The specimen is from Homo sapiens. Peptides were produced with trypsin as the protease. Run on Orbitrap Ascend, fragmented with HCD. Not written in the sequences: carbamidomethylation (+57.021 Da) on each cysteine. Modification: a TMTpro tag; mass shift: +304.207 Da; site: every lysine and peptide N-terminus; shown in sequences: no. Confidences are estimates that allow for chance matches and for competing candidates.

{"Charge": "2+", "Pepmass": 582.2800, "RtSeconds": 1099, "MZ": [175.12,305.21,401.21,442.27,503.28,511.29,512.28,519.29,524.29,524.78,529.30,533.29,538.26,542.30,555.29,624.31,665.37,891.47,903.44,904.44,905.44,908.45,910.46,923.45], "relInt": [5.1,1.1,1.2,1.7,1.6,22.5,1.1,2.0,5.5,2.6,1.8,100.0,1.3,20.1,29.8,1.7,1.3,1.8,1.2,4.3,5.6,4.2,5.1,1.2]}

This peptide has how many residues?
Length: 7 residues.

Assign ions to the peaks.
y1 = 175.12 | tag ion = 305.21 | y3 = 401.21 | b1 = 442.27 | b2-H3PO4 = 511.29 | p-H3PO4 2+ = 533.29 | y5-NH3 = 538.26 | y5 = 555.29 | y6-H3PO4 = 624.31 | b4-H3PO4 = 665.37 | b6-H3PO4 = 891.47

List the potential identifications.
1) HS(ph)PGPER: 99%